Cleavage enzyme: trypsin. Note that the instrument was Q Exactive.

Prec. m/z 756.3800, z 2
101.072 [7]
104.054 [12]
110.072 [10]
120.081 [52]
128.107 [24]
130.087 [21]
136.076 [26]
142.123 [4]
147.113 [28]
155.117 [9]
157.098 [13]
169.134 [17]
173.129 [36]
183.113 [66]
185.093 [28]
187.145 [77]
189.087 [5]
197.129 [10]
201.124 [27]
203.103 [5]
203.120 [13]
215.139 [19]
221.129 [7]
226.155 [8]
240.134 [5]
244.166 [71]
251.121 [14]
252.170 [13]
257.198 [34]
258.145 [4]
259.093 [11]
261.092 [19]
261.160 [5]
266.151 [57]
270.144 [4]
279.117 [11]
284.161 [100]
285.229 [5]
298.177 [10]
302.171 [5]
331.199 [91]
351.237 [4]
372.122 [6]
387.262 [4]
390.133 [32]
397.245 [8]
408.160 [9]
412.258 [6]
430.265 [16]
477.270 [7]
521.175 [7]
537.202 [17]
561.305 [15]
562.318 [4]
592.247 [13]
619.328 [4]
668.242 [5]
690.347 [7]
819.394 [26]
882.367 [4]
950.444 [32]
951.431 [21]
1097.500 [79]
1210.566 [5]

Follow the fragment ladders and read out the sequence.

The precursor appears at m/z 756.3800 with charge 2+; its neutral mass is 1510.745 Da.

y ladder as read from the C-terminus, with water plus a proton (19.018) as the base:
y1 147.113: +128.095 = K
y2 244.166: +97.053 = P
y3 331.199: +87.033 = S
y4 430.265: +99.066 = V
y5 561.305: +131.040 = M
y6 690.347: +129.042 = E
y7 819.394: +129.047 = E
y8 950.444: +131.050 = M
y9 1097.500: +147.056 = F
y10 1210.566: +113.066 = L/I
Difference between MH+ and the last y ion: 301.19 = residues not identified by this step

Starting from a proton (1.007), the b series reads from the N-terminus:
b2 201.124: +200.117 = perhaps L/I + S, or T + V (order unknown)
b3 302.171: +101.047 = T
b5 562.318: +260.147 = perhaps F + L/I (order unknown)
b(n) 951.431: +389.113 = residues not identified by this step

Partial sequence: [200.117]TLFMEEMVSPK. Mass does not tell L from I, so L stands for either.

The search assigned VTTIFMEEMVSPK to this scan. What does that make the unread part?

200.117 Da is VT, whose residues add up to 200.116.
Total: 1510.741 Da calculated, 1510.745 Da from the precursor.

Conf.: 0.99
Annotated peaks: b3-H2O (284.16) | y3 (331.20) | y9 (1097.50) | int. TI-CO (187.15) | y2 (244.17) | b2-H2O (183.11) | immonium F (120.08) | a2 (173.13) | y8 (950.44) | int. MEE (390.13) | y1 (147.11) | int. SP (185.09) | b2 (201.12) | y7 (819.39) | b8 (951.43) | y1-NH3 (130.09) | int. TI (215.14) | int. ME (261.09) | int. FMEE (537.20) | y4 (430.27) | y5 (561.31) | int. FM-CO (251.12) | int. SP-CO (157.10) | immonium M (104.05) | int. FM (279.12) | int. EE (259.09) | int. TI-H2O (197.13) | int. FME (408.16) | y2-H2O (226.16) | b4-H2O (397.25) | int. MEEM (521.18) | y6 (690.35) | int. MEE-H2O (372.12) | y4-H2O (412.26) | b3 (302.17) | y10 (1210.57) | int. IF (261.16) | int. TT (203.10) | b5 (562.32)